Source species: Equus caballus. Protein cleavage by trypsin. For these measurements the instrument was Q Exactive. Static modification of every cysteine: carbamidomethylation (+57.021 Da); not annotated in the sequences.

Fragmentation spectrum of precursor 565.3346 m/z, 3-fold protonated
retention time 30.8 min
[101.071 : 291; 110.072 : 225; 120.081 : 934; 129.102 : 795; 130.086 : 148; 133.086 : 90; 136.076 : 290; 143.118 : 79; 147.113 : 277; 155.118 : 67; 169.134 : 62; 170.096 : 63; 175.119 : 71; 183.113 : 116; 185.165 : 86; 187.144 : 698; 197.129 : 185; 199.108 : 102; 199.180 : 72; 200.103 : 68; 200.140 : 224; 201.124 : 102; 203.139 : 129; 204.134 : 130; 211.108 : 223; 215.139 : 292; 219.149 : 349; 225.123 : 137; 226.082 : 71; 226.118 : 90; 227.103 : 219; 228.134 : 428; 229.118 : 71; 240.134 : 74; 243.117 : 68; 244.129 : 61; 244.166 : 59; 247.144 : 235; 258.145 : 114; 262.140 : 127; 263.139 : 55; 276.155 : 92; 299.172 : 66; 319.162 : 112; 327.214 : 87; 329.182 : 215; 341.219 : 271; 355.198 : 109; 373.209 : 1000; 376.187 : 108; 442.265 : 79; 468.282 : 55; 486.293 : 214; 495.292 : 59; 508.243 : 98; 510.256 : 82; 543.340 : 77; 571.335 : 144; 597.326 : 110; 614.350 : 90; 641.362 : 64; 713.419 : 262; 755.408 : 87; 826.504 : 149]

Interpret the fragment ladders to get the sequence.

The precursor appears at m/z 565.3346 with charge 3+; its neutral mass is 1692.982 Da.

In the y series, reading runs from the C-terminus and begins at water plus a proton (19.018):
y1 147.113: +128.095 = K
y2 276.155: +129.042 = E
y3 373.209: +97.054 = P
y4 486.293: +113.084 = L/I
y5 614.350: +128.057 = Q
y6 713.419: +99.069 = V
y7 826.504: +113.085 = L/I
Last y ion to MH+: 867.49 = a stretch of undetermined residues

The b series is read from the N-terminus and starts from a proton (1.007):
b2 215.139: +214.132 = a gap that fits L/I + T (order open)
b3 329.182: +114.043 = N
b4 442.265: +113.083 = L/I
b6 641.362: +199.097 = a gap that fits A + Q (order open)
b7 755.408: +114.046 = N

Joining the ladders at b 755.408 and y 826.504: 113.08 = L/I

Result: [214.132]NL[199.097]NLLVQLPEK, incomplete where a mass is shown. Mass does not tell L from I, so L stands for either.

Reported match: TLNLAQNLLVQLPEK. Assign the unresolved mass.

TL accounts for the 214.132 gap (calc. 214.132).
AQ accounts for the 199.097 gap (calc. 199.096).
Peptide mass: 1692.977 Da (calculated).

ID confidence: 0.99
Peak labels: y1+ = 147.113, y2+ = 276.155, y3+ = 373.209, y4+ = 486.293, y5+ = 614.350, y6+ = 713.419, y7+ = 826.504, b2+ = 215.139, b3+ = 329.182, b4+ = 442.265, b6+ = 641.362, b7+ = 755.408, y1-H2O+ = 129.102, y1-NH3+ = 130.086, y2-H2O+ = 258.145, y3-H2O+ = 355.198, y4-H2O+ = 468.282, y5-NH3+ = 597.326, b2-H2O+ = 197.129, b5-H2O+ = 495.292, a2+ = 187.144, int(NLA) = 299.172, int(LNL) = 341.219, imm Q = 101.071